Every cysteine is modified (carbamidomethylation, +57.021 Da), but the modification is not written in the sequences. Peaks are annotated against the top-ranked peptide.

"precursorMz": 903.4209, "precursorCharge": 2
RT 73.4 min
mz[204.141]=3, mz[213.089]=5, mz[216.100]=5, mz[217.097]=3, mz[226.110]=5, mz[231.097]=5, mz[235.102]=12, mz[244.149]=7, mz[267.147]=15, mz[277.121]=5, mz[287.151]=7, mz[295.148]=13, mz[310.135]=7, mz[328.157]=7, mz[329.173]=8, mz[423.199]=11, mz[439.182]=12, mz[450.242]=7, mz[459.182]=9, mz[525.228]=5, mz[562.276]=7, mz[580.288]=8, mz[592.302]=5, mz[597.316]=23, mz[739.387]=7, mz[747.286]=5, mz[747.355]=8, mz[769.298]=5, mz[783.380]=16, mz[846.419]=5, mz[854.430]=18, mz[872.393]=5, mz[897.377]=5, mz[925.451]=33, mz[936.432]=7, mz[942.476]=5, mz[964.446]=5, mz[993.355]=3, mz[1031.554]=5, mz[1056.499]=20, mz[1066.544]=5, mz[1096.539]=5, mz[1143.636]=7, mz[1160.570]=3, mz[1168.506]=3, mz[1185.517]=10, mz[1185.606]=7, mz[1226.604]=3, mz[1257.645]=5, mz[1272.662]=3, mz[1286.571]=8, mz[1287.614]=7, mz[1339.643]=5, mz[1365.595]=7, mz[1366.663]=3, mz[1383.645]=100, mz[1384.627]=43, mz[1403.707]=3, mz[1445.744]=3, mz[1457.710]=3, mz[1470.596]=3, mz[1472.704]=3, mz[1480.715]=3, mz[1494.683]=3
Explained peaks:
y12	1383.645
y8	925.451
y4	597.316
y9	1056.499
y7	854.430
y6	783.380
a2	267.147
b2	295.148
b3	423.199
y10	1185.517
y4-NH3	580.288
y11	1286.571
y13-H2O²⁺	747.355
y3	450.242
int. TE-H2O	213.089
int. TE	231.097
y10-NH3	1168.506
y13-NH3	1494.683
Putative peptide: FFQPTEMAAADFFQR, near certain, 99%
Error: +1.6 ppm | Matched intensity: 52% | Bond coverage: 10 of 14 | Order taken from the database: A10-D11, F13-R15

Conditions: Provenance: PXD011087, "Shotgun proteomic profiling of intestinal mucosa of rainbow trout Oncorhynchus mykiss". The sample originates from Oncorhynchus mykiss. Conditions of this sample: material: posterior intestinal mucosa; treatment: Yersinia ruckeri biotype 1 (CSF007-82) bath exposure; time: 3 days post exposure; extract: FASP tryptic digest. The digesting enzyme was trypsin. Instrument used: TripleTOF 5600.